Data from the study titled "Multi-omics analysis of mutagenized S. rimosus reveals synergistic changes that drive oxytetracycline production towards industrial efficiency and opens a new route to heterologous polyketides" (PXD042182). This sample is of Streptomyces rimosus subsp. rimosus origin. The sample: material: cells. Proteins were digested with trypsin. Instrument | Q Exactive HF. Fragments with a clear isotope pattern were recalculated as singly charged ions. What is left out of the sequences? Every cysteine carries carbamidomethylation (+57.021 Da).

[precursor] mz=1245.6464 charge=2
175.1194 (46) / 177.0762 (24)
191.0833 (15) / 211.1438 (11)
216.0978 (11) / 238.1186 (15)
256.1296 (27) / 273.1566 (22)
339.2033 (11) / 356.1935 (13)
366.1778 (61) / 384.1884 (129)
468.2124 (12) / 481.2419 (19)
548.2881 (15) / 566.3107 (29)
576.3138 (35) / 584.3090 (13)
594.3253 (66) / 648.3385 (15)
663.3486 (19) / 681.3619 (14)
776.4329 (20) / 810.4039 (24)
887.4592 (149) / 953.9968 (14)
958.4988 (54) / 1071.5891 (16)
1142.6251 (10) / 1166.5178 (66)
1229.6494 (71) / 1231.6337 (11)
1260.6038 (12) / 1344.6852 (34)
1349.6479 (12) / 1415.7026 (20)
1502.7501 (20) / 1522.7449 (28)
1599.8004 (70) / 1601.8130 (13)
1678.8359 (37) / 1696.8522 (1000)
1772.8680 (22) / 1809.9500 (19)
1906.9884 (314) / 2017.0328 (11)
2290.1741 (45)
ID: SIPASQPLPPSADSALAPAAGTVTDR
P(correct): 0.99
Mods: none; Mass error: +0.8 ppm; Bond coverage: 15 of 25; Observed mass: 2489.278 Da
Peak annotations:
175.1194 (46) [y1+] / 177.0762 (24) [?]
191.0833 (15) [?] / 211.1438 (11) [internal IP]
216.0978 (11) [internal SQ] / 238.1186 (15) [internal PAS-H2O]
256.1296 (27) [internal PAS] / 273.1566 (22) [?]
339.2033 (11) [internal QPL] / 356.1935 (13) [?]
366.1778 (61) [?] / 384.1884 (129) [internal PASQ]
468.2124 (12) [internal PPSAD] / 481.2419 (19) [internal PASQP]
548.2881 (15) [?] / 566.3107 (29) [?]
576.3138 (35) [?] / 584.3090 (13) [b6+]
594.3253 (66) [internal PASQPL] / 648.3385 (15) [y6+]
663.3486 (19) [b7-H2O+] / 681.3619 (14) [b7+]
776.4329 (20) [b8-H2O+] / 810.4039 (24) [?]
887.4592 (149) [y9+] / 953.9968 (14) [y20++]
958.4988 (54) [y10+] / 1071.5891 (16) [y11+]
1142.6251 (10) [y12+] / 1166.5178 (66) [?]
1229.6494 (71) [y13+] / 1231.6337 (11) [?]
1260.6038 (12) [?] / 1344.6852 (34) [y14+]
1349.6479 (12) [?] / 1415.7026 (20) [y15+]
1502.7501 (20) [y16+] / 1522.7449 (28) [?]
1599.8004 (70) [y17+] / 1601.8130 (13) [?]
1678.8359 (37) [y18-H2O+] / 1696.8522 (1000) [y18+]
1772.8680 (22) [?] / 1809.9500 (19) [y19+]
1906.9884 (314) [y20+] / 2017.0328 (11) [y21-H2O+]
2290.1741 (45) [y24+]